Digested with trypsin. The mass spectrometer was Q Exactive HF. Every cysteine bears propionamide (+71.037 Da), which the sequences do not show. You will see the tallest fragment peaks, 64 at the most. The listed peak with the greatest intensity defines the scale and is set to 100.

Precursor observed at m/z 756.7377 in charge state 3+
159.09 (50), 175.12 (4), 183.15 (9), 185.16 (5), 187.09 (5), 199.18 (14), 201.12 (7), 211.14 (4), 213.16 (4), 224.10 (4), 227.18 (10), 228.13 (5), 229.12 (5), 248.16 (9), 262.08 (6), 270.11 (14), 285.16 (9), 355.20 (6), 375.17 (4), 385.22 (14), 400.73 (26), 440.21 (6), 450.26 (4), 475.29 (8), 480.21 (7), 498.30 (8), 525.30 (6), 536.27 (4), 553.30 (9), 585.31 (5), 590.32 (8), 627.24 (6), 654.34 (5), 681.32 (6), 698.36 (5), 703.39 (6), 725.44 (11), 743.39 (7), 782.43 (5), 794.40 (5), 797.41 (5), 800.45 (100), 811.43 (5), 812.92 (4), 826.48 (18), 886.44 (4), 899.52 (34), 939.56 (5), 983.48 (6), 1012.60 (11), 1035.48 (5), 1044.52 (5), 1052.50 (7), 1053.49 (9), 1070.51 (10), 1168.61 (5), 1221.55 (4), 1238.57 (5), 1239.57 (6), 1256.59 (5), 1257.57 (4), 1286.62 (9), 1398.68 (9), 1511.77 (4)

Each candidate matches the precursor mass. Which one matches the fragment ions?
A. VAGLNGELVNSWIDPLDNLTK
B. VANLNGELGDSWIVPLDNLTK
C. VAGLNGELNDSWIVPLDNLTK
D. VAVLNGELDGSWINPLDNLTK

B, that is, VANLNGELGDSWIVPLDNLTK. Matched b and y ions: 7 for A, 15 for B, 13 for C and 7 for D.

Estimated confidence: high
Peak assignments:
159.09  imm W
183.15  int PL-CO
185.16  int IV-CO
201.12  int LD-CO
211.14  int PL
213.16  int IV
228.13  int NL
229.12  int LD
248.16  y2
285.16  b3
400.73  y7 2+
440.21  int PLDN
450.26  y8 2+
475.29  y4
553.30  int PLDNL
590.32  y5
681.32  b7-NH3
698.36  b7
703.39  y6
782.43  y7-H2O
794.40  b8-NH3
800.45  y7
811.43  b8
899.52  y8
983.48  b10
1012.60  y9
1052.50  b11-H2O
1053.49  b11-NH3
1070.51  b11
1238.57  b12-H2O
1239.57  b12-NH3
1256.59  b12
Likely also present: DGPLNM(+15.99)ILDDGGDLTNLIHTK, charge 3, m/z 756.71; its peaks: b3 270.11, y3 385.22, y4 498.30, y7 826.48, y13 1398.68, y14 1511.77